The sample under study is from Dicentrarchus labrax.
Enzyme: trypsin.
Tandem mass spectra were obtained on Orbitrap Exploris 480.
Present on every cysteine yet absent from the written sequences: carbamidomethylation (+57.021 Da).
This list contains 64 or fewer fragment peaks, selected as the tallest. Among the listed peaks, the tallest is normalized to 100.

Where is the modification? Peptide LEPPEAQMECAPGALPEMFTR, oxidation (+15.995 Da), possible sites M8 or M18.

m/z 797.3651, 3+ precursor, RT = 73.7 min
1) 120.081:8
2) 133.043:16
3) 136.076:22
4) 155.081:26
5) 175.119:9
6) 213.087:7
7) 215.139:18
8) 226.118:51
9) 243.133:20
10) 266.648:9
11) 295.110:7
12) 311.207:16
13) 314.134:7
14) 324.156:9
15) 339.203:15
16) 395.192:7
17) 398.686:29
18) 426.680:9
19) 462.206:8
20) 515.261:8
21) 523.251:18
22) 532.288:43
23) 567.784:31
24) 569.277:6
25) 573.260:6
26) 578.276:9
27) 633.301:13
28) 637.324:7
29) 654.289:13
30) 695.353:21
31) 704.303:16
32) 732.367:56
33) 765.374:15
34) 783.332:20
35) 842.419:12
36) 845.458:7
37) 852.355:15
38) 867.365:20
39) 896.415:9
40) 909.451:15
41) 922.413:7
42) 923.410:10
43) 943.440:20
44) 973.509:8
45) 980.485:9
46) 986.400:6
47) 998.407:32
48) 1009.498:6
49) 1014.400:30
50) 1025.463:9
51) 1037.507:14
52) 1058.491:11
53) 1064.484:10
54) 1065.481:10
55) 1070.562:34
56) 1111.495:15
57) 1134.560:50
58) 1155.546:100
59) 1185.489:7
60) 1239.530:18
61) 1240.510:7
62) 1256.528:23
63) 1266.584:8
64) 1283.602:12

Assigned site M18: LEPPEAQMECAPGALPEM(ox)FTR. A modification at M18 accounts for y(6)++ at 398.686, y(10)++ at 567.784 and y(10)+ at 1134.560, whereas one at M8 does not.

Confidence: 0.99
Ions assigned: {"120.081": "imm(F)", "133.043": "imm(C(cam))", "175.119": "y(1)+", "215.139": "a(2)+", "226.118": "internal APG", "243.133": "b(2)+", "324.156": "internal EPP", "339.203": "internal PGAL", "395.192": "internal PPEA", "398.686": "y(6)++", "523.251": "internal PPEAQ", "567.784": "y(10)++", "637.324": "b(6)+", "654.289": "internal PPEAQM", "732.367": "y(6)-CH4SO+", "765.374": "b(7)+", "896.415": "b(8)+", "909.451": "y(7)+", "973.509": "y(9)-CH4SO+", "980.485": "y(8)+", "1025.463": "b(9)+", "1037.507": "y(9)+", "1065.481": "y(19)-H2O++", "1070.562": "y(10)-CH4SO+", "1134.560": "y(10)+", "1185.489": "b(10)+", "1256.528": "b(11)+"}